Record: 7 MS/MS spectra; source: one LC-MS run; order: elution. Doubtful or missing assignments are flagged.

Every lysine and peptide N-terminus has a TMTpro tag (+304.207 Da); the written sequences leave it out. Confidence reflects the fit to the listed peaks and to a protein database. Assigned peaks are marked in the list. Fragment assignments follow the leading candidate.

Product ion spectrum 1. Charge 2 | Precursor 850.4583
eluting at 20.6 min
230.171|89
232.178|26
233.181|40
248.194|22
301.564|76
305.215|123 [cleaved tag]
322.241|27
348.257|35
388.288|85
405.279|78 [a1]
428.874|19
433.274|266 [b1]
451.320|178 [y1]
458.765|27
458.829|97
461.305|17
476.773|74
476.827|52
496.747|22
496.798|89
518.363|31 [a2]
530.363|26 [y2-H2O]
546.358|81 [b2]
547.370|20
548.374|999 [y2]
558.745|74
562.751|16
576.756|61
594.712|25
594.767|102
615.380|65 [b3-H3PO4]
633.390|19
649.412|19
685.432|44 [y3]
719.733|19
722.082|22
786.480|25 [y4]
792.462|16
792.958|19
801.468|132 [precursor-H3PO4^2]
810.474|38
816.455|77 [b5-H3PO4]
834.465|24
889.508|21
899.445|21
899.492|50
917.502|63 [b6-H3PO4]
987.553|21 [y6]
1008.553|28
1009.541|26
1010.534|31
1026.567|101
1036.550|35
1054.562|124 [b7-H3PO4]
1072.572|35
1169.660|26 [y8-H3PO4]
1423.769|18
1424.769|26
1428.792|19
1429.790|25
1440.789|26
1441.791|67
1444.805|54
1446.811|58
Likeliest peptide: QLS[Phospho]SNTHPK (prob. 0.55); alternatively QLSS[Phospho]NTHPK (prob. 0.35); alternatively QLSSNT[Phospho]HPK (prob. 0.10)
From protein: Adenylate cyclase type 9 (Adcy9, P51830)

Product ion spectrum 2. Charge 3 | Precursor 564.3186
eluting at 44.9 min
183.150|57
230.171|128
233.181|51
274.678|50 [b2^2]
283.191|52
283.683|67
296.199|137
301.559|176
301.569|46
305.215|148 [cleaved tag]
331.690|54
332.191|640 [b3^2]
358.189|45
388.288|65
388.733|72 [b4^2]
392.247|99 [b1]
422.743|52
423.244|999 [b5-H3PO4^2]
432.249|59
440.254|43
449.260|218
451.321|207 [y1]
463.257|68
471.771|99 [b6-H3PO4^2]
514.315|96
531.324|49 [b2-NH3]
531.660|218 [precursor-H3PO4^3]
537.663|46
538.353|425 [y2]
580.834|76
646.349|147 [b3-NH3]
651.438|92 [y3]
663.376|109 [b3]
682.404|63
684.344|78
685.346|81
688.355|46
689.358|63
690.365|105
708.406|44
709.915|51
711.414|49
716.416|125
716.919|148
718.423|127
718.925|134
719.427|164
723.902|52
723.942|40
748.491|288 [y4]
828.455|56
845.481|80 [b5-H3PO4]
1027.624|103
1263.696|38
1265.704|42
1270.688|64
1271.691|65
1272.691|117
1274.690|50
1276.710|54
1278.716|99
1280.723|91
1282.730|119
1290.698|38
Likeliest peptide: SRDLS[Phospho]PISK (prob. 0.99)
Modified residues: phosphorylation on S5
From protein: Voltage-dependent calcium channel gamma-3 subunit (Cacng3, Q9JJV5)

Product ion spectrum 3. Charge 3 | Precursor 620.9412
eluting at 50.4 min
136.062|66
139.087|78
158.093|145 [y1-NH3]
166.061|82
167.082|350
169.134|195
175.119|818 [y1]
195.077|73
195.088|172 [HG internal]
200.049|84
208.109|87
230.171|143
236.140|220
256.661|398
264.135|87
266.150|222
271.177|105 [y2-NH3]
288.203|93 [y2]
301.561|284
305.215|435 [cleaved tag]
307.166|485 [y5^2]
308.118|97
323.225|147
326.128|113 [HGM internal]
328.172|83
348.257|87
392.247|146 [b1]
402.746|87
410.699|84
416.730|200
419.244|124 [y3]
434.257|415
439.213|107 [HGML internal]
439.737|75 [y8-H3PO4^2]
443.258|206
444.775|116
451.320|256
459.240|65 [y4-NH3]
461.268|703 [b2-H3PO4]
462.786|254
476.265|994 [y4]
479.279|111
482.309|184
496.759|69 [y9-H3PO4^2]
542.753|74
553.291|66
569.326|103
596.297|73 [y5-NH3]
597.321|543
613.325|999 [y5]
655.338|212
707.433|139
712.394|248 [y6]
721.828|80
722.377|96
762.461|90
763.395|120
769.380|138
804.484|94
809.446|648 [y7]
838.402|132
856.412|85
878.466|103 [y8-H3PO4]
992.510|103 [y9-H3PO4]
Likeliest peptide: SS[Phospho]PDNS[Phospho]PVHGMLR (prob. 0.99)
Modified residues: phosphorylation on S2 and phosphorylation on S6
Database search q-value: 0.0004
From protein: Calcium-activated potassium channel subunit alpha-1 (Kcnma1, Q08460)

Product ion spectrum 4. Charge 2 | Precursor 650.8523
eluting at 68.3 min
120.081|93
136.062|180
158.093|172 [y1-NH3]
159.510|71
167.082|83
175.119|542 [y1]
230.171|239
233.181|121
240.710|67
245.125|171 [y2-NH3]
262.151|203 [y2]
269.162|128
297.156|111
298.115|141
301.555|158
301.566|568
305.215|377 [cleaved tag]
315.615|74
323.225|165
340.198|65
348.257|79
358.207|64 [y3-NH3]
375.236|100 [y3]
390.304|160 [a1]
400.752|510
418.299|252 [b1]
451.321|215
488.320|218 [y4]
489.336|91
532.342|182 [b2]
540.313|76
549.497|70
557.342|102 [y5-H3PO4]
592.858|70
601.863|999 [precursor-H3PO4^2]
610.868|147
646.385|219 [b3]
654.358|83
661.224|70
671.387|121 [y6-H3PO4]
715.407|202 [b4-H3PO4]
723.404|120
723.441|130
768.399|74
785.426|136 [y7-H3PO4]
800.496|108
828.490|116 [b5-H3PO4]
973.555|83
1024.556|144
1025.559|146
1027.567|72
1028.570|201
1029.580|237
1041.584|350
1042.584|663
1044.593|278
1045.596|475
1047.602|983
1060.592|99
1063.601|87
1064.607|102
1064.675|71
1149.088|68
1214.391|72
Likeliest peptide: LNNS[Phospho]LLSR (prob. 0.99)
Modified residues: phosphorylation on S4
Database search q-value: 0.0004
From protein: Histamine H2 receptor (Hrh2, P97292)

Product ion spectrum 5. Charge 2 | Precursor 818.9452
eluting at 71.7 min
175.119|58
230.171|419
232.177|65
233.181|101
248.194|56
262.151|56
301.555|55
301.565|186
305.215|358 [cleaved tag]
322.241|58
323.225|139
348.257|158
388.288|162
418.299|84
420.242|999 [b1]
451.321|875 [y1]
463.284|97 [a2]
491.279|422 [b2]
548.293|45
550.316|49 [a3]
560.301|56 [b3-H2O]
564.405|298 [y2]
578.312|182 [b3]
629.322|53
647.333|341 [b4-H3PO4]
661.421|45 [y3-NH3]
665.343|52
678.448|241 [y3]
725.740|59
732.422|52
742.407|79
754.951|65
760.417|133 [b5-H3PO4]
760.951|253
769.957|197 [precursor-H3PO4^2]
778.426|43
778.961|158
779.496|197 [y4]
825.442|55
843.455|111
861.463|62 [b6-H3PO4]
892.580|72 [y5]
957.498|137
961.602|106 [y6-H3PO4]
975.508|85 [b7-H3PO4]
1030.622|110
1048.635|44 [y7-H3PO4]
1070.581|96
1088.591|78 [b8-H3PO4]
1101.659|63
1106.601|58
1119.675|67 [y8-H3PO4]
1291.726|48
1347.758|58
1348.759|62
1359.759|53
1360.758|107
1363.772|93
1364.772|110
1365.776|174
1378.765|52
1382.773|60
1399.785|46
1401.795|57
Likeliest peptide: DASS[Phospho]LTNLK (prob. 0.90); alternatively DASSLT[Phospho]NLK (prob. 0.05)
Modified residues: phosphorylation on S4
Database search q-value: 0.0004
From protein: Phospholipid phosphatase-related protein type 4 (Plppr4, Q7TME0)

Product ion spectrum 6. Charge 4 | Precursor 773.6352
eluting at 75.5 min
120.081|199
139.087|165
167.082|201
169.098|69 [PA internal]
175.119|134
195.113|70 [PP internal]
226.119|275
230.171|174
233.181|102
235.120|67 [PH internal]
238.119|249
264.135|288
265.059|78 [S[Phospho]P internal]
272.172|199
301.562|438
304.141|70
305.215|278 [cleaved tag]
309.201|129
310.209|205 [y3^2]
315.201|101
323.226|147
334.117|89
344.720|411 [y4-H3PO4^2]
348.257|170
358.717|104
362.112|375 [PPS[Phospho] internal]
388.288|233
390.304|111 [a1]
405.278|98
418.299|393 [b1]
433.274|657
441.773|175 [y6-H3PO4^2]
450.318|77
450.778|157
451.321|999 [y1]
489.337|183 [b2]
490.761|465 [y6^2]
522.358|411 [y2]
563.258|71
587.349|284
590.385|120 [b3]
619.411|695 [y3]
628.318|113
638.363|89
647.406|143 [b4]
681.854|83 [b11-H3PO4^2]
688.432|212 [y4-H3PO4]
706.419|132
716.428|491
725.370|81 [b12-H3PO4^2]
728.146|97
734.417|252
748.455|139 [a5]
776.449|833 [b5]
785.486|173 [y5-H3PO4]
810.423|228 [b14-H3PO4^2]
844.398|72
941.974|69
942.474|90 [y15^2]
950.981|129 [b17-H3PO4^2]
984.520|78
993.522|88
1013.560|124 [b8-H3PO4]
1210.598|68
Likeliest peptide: LATGEPAS[Phospho]PHDSLGHSGLPPS[Phospho]PAK (prob. 0.98)
Modified residues: phosphorylation on S8 and phosphorylation on S21
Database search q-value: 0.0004
From protein: Voltage-dependent P/Q-type calcium channel subunit alpha-1A (Cacna1a, P97445)

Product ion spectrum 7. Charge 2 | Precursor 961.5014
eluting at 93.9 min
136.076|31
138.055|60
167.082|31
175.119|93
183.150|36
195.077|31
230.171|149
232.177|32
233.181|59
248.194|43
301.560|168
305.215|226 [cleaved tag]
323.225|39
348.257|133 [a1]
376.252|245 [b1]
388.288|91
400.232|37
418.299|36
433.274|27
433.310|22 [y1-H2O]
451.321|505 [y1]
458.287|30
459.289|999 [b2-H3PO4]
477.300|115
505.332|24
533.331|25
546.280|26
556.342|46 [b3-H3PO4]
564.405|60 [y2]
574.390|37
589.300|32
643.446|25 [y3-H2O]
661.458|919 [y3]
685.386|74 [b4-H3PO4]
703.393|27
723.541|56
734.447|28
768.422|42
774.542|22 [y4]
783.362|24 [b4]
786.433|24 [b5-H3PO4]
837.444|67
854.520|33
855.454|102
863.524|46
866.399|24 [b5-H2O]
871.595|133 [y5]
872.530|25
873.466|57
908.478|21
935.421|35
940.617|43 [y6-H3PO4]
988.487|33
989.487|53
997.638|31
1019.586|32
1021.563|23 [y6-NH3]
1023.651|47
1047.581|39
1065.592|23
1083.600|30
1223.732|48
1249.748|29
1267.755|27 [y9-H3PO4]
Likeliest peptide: AT[Phospho]PETS[Phospho]PLPLK (prob. 0.99)
Modified residues: phosphorylation on T2 and phosphorylation on S6
From protein: GRB2-associated and regulator of MAPK protein (Garem1, Q3UFT3)

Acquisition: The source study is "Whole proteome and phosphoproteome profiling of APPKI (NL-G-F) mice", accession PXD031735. Source organism: Mus musculus. Sample conditions: material: brain. The protein sample was treated with trypsin for digestion. Note that the data were acquired on Q Exactive HF with HCD fragmentation.